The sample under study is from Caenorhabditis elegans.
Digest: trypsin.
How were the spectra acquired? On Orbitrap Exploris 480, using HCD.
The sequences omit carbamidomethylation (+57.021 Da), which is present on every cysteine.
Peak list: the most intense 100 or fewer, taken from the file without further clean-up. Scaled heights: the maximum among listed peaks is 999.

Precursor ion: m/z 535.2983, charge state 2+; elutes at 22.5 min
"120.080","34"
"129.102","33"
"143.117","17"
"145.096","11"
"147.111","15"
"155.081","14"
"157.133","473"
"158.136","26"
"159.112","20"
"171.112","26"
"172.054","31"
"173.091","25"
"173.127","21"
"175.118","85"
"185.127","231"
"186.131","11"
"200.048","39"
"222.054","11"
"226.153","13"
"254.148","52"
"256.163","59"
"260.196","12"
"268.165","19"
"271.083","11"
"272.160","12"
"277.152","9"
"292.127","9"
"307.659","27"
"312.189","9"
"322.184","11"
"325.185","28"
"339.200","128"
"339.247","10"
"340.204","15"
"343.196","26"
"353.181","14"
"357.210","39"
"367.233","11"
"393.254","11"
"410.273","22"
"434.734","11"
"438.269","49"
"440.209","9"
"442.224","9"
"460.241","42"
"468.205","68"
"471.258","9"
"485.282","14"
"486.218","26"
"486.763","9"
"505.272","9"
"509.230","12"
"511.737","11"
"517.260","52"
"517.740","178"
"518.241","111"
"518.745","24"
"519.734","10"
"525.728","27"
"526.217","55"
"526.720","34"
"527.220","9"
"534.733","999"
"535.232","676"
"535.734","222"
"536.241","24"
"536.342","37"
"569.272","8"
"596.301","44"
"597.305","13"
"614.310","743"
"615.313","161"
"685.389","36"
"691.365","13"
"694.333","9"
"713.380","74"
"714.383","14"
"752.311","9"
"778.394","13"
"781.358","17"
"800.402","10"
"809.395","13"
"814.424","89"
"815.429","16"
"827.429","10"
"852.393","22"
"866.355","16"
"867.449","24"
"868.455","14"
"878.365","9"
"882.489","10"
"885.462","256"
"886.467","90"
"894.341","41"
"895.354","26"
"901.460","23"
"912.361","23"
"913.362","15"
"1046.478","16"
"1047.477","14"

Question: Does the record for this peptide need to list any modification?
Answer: Negative.

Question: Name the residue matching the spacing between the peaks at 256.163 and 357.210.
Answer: The interval measures 101.047 and matches threonine (T), residue mass 101.048.

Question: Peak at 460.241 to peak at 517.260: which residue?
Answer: With a residue mass of 57.021, glycine (G) matches the gap of 57.019.

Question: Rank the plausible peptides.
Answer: AIATVPGPTDK [0.99]

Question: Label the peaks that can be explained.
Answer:
* 147.111 = y1
* 460.241 = y4
* 517.260 = y5
* 614.310 = y6
* 307.659 = y6^2+
* 713.380 = y7
* 814.424 = y8
* 885.462 = y9
* 185.127 = b2
* 256.163 = b3
* 357.210 = b4
* 129.102 = y1-H2O
* 442.224 = y4-H2O
* 596.301 = y6-H2O
* 867.449 = y9-H2O
* 339.200 = b4-H2O
* 438.269 = b5-H2O
* 157.133 = a2
* 145.096 = int(AT-CO)
* 155.081 = int(PG)
* 173.091 = int(AT)
* 254.148 = int(VPG)
* 272.160 = int(ATV)
* 353.181 = int(PGPT)
* 468.205 = int(PGPTD)
* 158.136 = a2 13C
* 186.131 = b2 13C
* 340.204 = b4-H2O 13C
* 597.305 = y6-H2O 13C
* 615.313 = y6 13C
* 714.383 = y7 13C
* 815.429 = y8 13C
* 868.455 = y9-H2O 13C
* 886.467 = y9 13C